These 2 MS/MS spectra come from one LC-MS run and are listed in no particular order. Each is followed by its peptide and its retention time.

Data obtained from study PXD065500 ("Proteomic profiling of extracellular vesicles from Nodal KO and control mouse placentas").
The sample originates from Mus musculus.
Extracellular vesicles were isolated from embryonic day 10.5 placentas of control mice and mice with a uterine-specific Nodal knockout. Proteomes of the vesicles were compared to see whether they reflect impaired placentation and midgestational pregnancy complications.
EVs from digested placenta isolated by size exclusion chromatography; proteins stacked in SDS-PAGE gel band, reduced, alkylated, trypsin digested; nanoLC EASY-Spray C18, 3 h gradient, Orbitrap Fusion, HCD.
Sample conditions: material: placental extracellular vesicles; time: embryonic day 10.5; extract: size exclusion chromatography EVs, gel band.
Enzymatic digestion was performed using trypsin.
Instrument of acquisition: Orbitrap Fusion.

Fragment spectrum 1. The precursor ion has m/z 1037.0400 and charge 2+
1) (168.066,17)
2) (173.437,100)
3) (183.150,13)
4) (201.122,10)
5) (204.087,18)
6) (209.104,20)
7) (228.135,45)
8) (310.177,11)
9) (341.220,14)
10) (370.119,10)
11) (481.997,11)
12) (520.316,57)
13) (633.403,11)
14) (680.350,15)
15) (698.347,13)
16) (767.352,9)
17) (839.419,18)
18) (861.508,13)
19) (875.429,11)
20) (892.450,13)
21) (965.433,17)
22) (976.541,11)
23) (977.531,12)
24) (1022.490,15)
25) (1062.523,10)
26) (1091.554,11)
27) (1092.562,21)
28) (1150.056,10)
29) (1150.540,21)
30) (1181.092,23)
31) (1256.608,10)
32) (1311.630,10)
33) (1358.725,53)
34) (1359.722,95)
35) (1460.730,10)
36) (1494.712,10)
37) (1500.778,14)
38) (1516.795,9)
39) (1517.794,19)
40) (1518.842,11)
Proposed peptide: INLSEGTPGIDDDILPIYK
Confidence in the match: near certain, 99%
Explained peaks: 310.177 (y2), 520.316 (y4), 633.403 (y5), 861.508 (y7), 976.541 (y8), 1091.554 (y9), 1358.725 (y12), 1516.795 (y14), 228.135 (b2), 341.220 (b3), 977.531 (y8+i)
Retention time: 105.8 min

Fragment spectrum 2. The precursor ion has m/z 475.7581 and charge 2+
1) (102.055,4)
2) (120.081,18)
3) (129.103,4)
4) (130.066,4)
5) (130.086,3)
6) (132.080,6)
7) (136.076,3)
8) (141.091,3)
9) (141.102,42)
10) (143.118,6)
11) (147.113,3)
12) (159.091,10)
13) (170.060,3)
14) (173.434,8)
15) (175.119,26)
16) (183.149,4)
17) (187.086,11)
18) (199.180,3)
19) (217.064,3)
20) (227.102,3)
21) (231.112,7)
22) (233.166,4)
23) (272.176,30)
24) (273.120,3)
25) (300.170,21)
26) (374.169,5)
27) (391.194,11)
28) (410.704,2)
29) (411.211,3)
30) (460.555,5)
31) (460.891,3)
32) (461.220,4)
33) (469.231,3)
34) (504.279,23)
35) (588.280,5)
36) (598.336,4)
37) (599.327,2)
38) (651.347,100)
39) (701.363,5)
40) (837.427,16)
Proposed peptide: LWFLTDR
Confidence in the match: near certain, 99%
Explained peaks: 175.119 (y1), 391.194 (y3), 504.279 (y4), 651.347 (y5), 837.427 (y6), 300.170 (b2), 273.120 (y2-NH3), 374.169 (y3-NH3), 410.704 (y6-NH3^2), 272.176 (a2), 120.081 (imm(F)), 159.091 (imm(W))
Retention time: 96.0 min